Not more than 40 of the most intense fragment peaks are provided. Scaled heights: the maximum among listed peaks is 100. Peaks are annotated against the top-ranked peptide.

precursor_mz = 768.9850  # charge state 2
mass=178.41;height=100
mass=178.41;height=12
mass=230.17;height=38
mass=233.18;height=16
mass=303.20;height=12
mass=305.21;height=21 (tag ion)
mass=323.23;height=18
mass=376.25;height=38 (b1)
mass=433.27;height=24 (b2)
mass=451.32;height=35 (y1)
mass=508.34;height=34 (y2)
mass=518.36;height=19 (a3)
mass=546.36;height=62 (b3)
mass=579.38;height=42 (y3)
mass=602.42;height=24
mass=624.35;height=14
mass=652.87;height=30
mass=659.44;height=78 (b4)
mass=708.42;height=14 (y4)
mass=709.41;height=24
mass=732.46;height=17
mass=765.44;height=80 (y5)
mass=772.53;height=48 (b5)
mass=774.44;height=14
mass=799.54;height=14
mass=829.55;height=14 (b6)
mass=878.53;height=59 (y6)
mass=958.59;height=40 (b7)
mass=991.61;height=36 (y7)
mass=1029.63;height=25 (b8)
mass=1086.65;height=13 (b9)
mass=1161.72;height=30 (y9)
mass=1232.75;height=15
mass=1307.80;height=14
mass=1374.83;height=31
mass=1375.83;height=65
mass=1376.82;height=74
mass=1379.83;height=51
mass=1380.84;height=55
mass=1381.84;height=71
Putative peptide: [TMTpro]-AGLLLGEAGK[TMTpro] [99%]
Calculated mass: 1535.9532 Da | From protein: Very long-chain specific acyl-CoA dehydrogenase, mitochondrial (ACADVL, P49748) | Location: 498-507 | Species: Homo sapiens

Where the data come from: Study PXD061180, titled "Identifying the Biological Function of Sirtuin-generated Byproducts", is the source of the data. Biological source: Homo sapiens. Conditions of this sample: strain: HCT116; material: cell lysate; extract: soluble fraction after 48-58 °C heat gradient; multiplexed treatments: water control, O-acetyl-ADP-ribose, ADP-ribose, nicotinamide, NAD, AMP (1 mM each). The digesting enzyme was trypsin. Fragmentation by HCD; spectra measured on Orbitrap Fusion Lumos.